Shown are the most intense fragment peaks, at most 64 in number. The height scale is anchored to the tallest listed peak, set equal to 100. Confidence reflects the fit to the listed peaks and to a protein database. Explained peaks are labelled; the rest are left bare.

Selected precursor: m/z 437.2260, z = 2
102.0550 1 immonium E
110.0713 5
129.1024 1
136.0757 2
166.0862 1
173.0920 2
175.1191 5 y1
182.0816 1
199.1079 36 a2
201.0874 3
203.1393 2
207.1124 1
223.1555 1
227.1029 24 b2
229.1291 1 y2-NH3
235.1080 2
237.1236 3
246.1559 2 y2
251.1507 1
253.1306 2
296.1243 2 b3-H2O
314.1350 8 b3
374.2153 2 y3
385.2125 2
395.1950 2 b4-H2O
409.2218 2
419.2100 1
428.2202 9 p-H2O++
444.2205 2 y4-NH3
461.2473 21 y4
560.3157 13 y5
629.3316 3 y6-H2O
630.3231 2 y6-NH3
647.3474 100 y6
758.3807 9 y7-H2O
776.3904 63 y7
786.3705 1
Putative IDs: {"PESVSQAR": "99%"}
Mods: none
Molecular formula: C35H60N12O14
Calculated mass: 872.4352 Da
Precursor mass error: +2.6 ppm
Cleavages seen: 7 of 7
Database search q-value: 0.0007
Neutral mass: 872.437 Da
Cleavage: one end was not made by the enzyme
Residues the ladder does not order: none

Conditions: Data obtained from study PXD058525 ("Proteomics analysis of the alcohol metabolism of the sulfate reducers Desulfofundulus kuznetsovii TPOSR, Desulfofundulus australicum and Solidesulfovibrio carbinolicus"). Conditions of this sample: organism: Desulfofundulus kuznetsovii; strain: TPOSR; material: cells; genotype: wild type; treatment: electron donor: butanol; dose: 5 mM; medium: sulfate basal medium with cobalt and vitamin B12; time: mid-exponential phase; setting: 55 °C. The digest was prepared with trypsin. The peptide ions were fragmented by HCD; the mass spectrometer was Orbitrap Exploris 480.